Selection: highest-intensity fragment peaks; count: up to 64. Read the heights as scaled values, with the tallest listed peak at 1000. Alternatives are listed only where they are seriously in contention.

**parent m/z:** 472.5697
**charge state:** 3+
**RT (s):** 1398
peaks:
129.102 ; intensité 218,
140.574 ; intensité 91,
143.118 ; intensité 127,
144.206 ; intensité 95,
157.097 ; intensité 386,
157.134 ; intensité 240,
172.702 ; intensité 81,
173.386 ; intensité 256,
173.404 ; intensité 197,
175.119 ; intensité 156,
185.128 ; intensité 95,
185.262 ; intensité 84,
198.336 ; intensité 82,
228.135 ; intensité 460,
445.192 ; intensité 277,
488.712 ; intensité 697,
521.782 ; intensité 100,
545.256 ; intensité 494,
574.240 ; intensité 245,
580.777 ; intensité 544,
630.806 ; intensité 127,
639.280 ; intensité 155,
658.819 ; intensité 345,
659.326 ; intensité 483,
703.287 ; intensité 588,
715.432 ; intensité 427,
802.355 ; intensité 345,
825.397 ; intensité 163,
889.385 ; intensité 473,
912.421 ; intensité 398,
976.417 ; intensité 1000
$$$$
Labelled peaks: 175.119 -> y1; 574.240 -> y4; 703.287 -> y5; 802.355 -> y6; 889.385 -> y7; 445.192 -> y7 2+; 976.417 -> y8; 488.712 -> y8 2+; 545.256 -> y9 2+; 580.777 -> y10 2+; 658.819 -> y12 2+; 157.097 -> b2; 912.421 -> y8-CH4SO; 129.102 -> a2; 157.134 -> int(AI-CO); 185.128 -> int(AI); 228.135 -> int(GVA); 659.326 -> y12 2+ isotope
Best hit: VGVAISSVEDM[+15.9949]HR 99%
Formula: C58H98N18O21S; Precursor mass error: -0.1 ppm; Bond coverage: 10 of 12; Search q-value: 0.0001; Organism: Ferrimicrobium acidiphilum; Precursor neutral mass: 1414.687 Da

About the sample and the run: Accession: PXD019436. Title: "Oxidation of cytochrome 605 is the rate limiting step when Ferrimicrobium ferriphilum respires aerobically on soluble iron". Organism of origin: Ferrimicrobium acidiphilum DSM 19497. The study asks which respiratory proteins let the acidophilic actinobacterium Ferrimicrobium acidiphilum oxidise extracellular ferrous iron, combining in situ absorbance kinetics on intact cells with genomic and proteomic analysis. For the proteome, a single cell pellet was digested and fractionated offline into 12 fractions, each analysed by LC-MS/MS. Conditions of this sample: run type: fraction series; strain: DSM 19497; material: cells; fraction: basic reverse phase fraction 08. Protein digestion was performed with trypsin. Instrument used: Orbitrap Fusion. Fragmentation used: HCD.